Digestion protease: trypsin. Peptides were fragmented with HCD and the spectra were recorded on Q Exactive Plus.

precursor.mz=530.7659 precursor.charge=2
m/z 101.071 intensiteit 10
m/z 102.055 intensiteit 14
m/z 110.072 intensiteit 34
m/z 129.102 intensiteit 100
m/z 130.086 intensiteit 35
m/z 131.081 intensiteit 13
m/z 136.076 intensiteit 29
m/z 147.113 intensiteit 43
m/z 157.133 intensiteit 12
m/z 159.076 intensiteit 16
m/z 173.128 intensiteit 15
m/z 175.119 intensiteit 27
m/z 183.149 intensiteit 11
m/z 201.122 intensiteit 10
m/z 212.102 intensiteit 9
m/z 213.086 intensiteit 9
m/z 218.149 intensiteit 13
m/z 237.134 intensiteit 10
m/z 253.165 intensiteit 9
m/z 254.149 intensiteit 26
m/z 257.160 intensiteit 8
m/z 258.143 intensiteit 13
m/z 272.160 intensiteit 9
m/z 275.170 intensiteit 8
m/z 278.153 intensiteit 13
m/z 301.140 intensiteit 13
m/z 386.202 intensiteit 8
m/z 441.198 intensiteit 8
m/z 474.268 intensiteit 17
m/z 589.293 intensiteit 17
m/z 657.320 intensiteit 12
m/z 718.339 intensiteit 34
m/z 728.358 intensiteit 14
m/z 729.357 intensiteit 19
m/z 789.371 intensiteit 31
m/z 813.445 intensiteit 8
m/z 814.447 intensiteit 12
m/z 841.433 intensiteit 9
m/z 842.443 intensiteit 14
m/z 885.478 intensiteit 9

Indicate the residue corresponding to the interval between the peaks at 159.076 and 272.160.
A gap of 113.084 fits leucine or isoleucine (L/I), residue mass 113.084.

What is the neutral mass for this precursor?
That works out to 1059.517 Da: (m/z − 1.00728) × 2.

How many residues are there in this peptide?
Residue count: 10.

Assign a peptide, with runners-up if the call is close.
ASLAEDAQQK
Match confidence: 99%

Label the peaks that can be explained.
imm Q at 101.07 | imm E at 102.06 | y1-H2O at 129.10 | y1-NH3 at 130.09 | a2 at 131.08 | y1 at 147.11 | b2 at 159.08 | b3-H2O at 254.15 | y2-H2O at 257.16 | y2-NH3 at 258.14 | b3 at 272.16 | y2 at 275.17 | y3-NH3 at 386.20 | y4 at 474.27 | y5 at 589.29 | y6 at 718.34 | y7 at 789.37